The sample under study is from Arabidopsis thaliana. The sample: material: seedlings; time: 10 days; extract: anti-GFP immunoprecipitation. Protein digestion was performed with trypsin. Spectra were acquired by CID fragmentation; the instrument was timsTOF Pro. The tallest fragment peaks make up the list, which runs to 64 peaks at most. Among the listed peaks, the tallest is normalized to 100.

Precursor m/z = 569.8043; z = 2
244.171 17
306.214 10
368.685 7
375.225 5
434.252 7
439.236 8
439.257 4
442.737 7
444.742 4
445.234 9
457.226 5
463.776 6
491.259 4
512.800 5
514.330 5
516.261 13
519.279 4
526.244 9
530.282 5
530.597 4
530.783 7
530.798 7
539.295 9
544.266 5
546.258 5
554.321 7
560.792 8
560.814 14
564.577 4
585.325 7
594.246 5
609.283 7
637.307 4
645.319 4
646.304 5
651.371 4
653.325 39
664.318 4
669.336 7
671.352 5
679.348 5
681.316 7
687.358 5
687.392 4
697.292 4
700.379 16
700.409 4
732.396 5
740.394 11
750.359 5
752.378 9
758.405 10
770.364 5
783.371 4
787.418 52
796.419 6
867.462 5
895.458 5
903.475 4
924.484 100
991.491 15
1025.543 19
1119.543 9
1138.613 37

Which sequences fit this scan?
#1 LTHSFTAHPK, 99%

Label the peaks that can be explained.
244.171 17 y2
306.214 10 n/a
368.685 7 n/a
375.225 5 n/a
434.252 7 n/a
439.236 8 b4
439.257 4 n/a
442.737 7 n/a
444.742 4 n/a
445.234 9 n/a
457.226 5 int FTAH
463.776 6 n/a
491.259 4 n/a
512.800 5 n/a
514.330 5 n/a
516.261 13 n/a
519.279 4 n/a
526.244 9 n/a
530.282 5 n/a
530.597 4 n/a
530.783 7 n/a
530.798 7 n/a
539.295 9 n/a
544.266 5 n/a
546.258 5 n/a
554.321 7 n/a
560.792 8 n/a
560.814 14 precursor-H2O 2+
564.577 4 n/a
585.325 7 n/a
594.246 5 n/a
609.283 7 n/a
637.307 4 n/a
645.319 4 n/a
646.304 5 n/a
651.371 4 n/a
653.325 39 n/a
664.318 4 n/a
669.336 7 b6-H2O
671.352 5 n/a
679.348 5 n/a
681.316 7 n/a
687.358 5 b6
687.392 4 n/a
697.292 4 n/a
700.379 16 y6
700.409 4 n/a
732.396 5 n/a
740.394 11 b7-H2O
750.359 5 n/a
752.378 9 n/a
758.405 10 b7
770.364 5 n/a
783.371 4 n/a
787.418 52 y7
796.419 6 n/a
867.462 5 a8
895.458 5 b8
903.475 4 n/a
924.484 100 y8
991.491 15 n/a
1025.543 19 y9
1119.543 9 n/a
1138.613 37 precursor

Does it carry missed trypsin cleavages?
It has none.